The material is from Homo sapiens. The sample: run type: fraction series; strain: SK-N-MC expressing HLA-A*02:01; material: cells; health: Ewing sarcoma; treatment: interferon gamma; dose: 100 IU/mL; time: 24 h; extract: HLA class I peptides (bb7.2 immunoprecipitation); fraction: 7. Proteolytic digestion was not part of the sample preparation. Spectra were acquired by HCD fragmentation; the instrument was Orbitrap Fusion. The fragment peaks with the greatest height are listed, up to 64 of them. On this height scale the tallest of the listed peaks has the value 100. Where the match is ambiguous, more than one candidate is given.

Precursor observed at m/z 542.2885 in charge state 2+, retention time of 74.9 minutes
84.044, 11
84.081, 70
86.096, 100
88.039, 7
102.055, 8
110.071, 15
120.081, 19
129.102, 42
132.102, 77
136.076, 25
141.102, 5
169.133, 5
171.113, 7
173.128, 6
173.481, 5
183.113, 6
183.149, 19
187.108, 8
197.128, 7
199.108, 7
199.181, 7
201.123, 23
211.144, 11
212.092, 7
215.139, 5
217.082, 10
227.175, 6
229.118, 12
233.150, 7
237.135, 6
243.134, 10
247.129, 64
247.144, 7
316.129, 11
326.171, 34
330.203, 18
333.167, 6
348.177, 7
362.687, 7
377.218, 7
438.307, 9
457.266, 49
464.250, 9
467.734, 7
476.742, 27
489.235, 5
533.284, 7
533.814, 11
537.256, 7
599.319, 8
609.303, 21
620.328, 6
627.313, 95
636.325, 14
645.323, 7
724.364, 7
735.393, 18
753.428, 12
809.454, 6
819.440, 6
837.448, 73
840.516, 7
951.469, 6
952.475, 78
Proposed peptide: KTFSYPLDL
ID confidence: 0.99
Close rivals: -
Modifications: none | Elemental formula: C52H78N10O15 | Calculated mass: 1082.5648 Da | Precursor mass error: -2.2 ppm | Intensity explained: 71% | Cleavages seen: 6 of 8 | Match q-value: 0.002 | Species: Homo sapiens | Measured neutral mass: 1082.562 Da
Peaks accounted for: 86.10 [Imm-L/I] | 627.31 [b5] | 952.48 [b8] | 132.10 [y1] | 837.45 [b7] | 84.08 [Imm-K-NH3] | 247.13 [y2] | 457.27 [y4] | 326.17 [int PLD] | 476.74 [b8++] | 136.08 [Imm-Y] | 609.30 [b5-H2O] | 120.08 [Imm-F] | 183.15 [int PL-CO] | 229.12 [y2-H2O] | 211.14 [int PL] | 464.25 [b4] | 599.32 [a5] | 533.28 [precursor-H2O++] | 467.73 [b8-H2O++] | 88.04 [Imm-D] | 362.69 [b6++] | 724.36 [b6] | 377.22 [b3] | 819.44 [b7-H2O] | 809.45 [a7] | 620.33 [y5] | 489.24 [int YPLD]